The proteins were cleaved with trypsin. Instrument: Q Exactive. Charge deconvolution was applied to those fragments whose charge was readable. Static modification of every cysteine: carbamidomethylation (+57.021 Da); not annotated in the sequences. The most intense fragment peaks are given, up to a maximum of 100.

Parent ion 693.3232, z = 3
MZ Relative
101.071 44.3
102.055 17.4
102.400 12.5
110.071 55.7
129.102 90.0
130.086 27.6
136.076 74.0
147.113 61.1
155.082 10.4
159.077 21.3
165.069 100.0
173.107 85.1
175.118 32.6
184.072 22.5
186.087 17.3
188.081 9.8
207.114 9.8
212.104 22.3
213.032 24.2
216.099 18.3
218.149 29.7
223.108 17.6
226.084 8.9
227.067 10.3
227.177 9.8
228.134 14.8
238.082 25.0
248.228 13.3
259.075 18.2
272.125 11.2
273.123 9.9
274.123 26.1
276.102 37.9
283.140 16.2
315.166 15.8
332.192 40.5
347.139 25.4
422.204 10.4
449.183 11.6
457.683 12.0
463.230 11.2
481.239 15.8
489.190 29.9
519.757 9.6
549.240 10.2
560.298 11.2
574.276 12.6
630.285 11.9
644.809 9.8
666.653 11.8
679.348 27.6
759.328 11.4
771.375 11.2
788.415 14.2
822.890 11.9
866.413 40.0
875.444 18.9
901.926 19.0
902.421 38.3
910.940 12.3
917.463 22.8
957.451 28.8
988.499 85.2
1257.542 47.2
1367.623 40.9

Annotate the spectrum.
147.113 is y1 +K, 218.149 is y2 +A, 332.192 is y3 +N, 788.415 is y7, 917.463 is y8 +E, 988.499 is y9 +A, 822.890 is y14^2, 866.413 is y15^2 +S, 901.926 is y16^2 +A, 276.102 is b2 +M[Oxidation]Q, 347.139 is b3 +A, 489.190 is b8^2, 129.102 is y1-18, 130.086 is y1-17, 315.166 is y3-17, 957.451 is y17-17^2, 212.104 is b2-64, 259.075 is b2-17, 283.140 is b3-64, 101.071 is Q immonium, 102.055 is E immonium, 110.071 is H immonium, 136.076 is Y immonium, 902.421 is y16^2 isotope

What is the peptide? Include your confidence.
M[Oxidation]QASYQDHLAESQQLNAK (very high)